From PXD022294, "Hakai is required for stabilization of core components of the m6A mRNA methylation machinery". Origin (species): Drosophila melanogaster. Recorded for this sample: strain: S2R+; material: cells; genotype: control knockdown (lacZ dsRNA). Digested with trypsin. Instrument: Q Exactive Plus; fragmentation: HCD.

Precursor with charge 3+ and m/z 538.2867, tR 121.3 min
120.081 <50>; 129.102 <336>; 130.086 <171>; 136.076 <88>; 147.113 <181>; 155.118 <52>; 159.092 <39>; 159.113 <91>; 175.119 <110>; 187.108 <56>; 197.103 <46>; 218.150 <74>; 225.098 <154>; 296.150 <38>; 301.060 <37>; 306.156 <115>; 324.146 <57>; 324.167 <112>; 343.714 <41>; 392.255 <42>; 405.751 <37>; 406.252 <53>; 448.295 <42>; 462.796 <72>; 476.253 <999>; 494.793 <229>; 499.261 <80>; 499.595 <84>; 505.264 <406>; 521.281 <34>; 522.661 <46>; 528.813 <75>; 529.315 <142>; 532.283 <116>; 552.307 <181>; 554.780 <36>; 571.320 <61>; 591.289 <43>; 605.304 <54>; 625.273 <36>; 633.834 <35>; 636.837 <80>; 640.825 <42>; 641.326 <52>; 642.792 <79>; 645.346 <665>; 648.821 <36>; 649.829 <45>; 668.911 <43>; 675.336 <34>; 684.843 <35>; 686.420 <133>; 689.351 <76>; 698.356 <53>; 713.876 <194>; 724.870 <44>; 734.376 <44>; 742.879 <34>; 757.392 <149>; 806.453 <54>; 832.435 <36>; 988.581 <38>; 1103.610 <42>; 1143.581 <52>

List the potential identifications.
#1 VSHWDSAIRELTAK - 99%

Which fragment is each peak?
129.10 [y1-H2O+]; 130.09 [y1-NH3+]; 147.11 [y1+]; 159.09 [Imm-W]; 159.11 [a2+]; 187.11 [b2+]; 197.10 [internal SH-CO]; 218.15 [y2+]; 225.10 [internal SH]; 296.15 [internal HW-CO]; 306.16 [b3-H2O+]; 324.15 [internal HW]; 324.17 [b3+]; 476.25 [y12+++]; 494.79 [y9++]; 505.26 [y13+++]; 532.28 [p-H2O+++]; 552.31 [y10++]; 591.29 [b10++]; 625.27 [b5+]; 636.84 [y11-NH3++]; 645.35 [y11++]; 689.35 [b12-H2O++]; 698.36 [b12++]; 713.88 [y12++]; 724.87 [b13-H2O++]; 757.39 [y13++]; 988.58 [y9+]; 1103.61 [y10+]